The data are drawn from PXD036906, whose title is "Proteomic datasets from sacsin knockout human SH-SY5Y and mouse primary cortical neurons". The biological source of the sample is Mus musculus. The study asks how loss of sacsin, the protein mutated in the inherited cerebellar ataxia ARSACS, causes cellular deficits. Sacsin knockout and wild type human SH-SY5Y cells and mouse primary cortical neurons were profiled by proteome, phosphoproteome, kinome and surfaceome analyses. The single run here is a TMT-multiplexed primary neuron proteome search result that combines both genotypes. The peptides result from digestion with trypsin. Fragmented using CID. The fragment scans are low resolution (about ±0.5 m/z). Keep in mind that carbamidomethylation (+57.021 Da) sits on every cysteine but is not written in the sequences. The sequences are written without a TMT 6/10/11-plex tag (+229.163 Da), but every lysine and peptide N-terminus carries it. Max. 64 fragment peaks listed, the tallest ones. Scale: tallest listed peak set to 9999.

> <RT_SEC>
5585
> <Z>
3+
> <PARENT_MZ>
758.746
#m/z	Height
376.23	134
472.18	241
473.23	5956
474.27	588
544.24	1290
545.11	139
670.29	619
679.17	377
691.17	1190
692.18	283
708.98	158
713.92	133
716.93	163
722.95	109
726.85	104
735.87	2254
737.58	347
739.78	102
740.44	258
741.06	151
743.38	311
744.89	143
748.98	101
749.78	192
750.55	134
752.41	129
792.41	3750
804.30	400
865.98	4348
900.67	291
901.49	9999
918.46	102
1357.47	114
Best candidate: YPNSLECTYIIFAPK
Match probability: 90%
Chemical formula: C101[13C]8H166N20[15N]2O28S
Calculated monoisotopic mass: 2273.2172 Da
Share of listed intensity explained: 89%
Protein match: Neuropilin-1 (Nrp1, P97333)
Fragment annotation:
b(2)-18: 472.18
y(2): 473.23
y(2)+i: 474.27
y(3): 544.24
y(3)+i: 545.11
b(9)-18^2: 670.29
b(9)^2: 679.17
b(4) or y(4): 691.17
y(10)^2 or b(10)^2: 735.87
y(11)^2 or b(11)^2: 792.41
b(12)^2: 865.98
b(13)^2: 901.49
b(9): 1357.47